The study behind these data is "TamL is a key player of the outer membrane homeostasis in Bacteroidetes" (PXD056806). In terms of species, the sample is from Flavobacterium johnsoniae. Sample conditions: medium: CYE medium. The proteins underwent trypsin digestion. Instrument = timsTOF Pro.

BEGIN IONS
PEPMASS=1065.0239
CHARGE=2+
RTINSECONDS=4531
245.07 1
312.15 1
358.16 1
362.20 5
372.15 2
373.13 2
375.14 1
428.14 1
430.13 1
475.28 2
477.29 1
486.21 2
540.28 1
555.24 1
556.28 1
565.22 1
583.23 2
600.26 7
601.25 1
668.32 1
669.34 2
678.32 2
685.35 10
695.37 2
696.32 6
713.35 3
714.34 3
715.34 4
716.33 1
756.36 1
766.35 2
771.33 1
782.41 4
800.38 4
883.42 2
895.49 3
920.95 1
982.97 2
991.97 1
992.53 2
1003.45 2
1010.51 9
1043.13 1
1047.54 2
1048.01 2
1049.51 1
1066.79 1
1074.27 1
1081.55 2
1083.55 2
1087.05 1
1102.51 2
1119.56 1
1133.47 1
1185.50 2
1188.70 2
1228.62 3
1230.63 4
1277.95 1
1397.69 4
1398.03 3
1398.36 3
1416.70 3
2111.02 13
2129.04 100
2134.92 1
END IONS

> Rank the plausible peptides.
{"LDEQNISTFADLSGYINTK": "near certain"}

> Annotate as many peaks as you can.
b3 358.16 | y3 362.20 | internal EQN 372.15 | internal DEQ 373.13 | y4 475.28 | b4 486.21 | b5-NH3 583.23 | b5 600.26 | a6 685.35 | y6 695.37 | b6-NH3 696.32 | b6 713.35 | y7 782.41 | b7 800.38 | b8-H2O 883.42 | y8 895.49 | y9 1010.51 | y10 1081.55 | b10-NH3 1102.51 | y11 1228.62 | y13 1416.70 | parent 2129.04

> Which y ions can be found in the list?
y3, y4, y6, y7, y8, y9, y10, y11 and y13.

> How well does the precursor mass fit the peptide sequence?
A theoretical m/z of 1065.0235 puts the error at +0.4 ppm.

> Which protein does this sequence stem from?
Serine protease (BKM63_01440, A0A1J7BZ34), residues 328 to 346.

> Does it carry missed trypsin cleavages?
None were missed.